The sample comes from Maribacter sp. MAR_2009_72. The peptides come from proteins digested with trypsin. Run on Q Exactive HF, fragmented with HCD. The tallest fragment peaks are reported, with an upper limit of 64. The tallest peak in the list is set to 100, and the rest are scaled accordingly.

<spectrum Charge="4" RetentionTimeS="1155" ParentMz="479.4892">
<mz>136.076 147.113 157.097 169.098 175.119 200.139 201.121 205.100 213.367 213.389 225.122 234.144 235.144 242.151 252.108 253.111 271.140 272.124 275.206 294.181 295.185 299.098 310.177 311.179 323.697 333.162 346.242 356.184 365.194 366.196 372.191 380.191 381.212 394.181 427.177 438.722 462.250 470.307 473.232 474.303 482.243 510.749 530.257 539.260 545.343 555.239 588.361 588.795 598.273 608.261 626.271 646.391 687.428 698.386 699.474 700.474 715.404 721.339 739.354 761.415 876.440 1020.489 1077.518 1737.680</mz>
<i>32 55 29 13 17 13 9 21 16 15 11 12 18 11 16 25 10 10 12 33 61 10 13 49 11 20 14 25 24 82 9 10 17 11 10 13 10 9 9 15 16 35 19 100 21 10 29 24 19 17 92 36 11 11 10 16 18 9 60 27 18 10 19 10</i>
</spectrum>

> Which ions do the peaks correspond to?
- 539.260: y11++
- 626.271: b7+
- 739.354: b8+
- 147.113: y1+
- 646.391: y6+
- 510.749: y10++
- 157.097: int(VG)
- 761.415: y7+
- 588.795: y12++
- 545.343: y5+
- 205.100: a2+
- 1077.518: y11+
- 530.257: y11-H2O++
- 598.273: a7+
- 876.440: y8+
- 381.212: y7++
- 608.261: b7-H2O+
- 482.243: y9++
- 474.303: y4+
- 346.242: y3+
- 438.722: y8++
- 200.139: int(AK)
- 275.206: y2+
- 323.697: y6++
- 242.151: int(GAI)
- 1020.489: y10+
- 555.239: b6+
- 427.177: b4+
- 271.140: int(AQA)
- 372.191: int(TAQA)
- 721.339: b8-H2O+
- 473.232: y9-H2O++

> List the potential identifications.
{"TMGHAGAIVGGSDDTAQAKK": 0.99}

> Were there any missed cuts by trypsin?
1; cleavage was missed after K19.

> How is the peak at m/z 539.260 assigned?
That's y11++ at m/z 539.260, in other words the last 11 residues (GGSDDTAQAKK), charge 2+.

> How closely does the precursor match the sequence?
m/z (calc) = 479.4889; error = +0.6 ppm.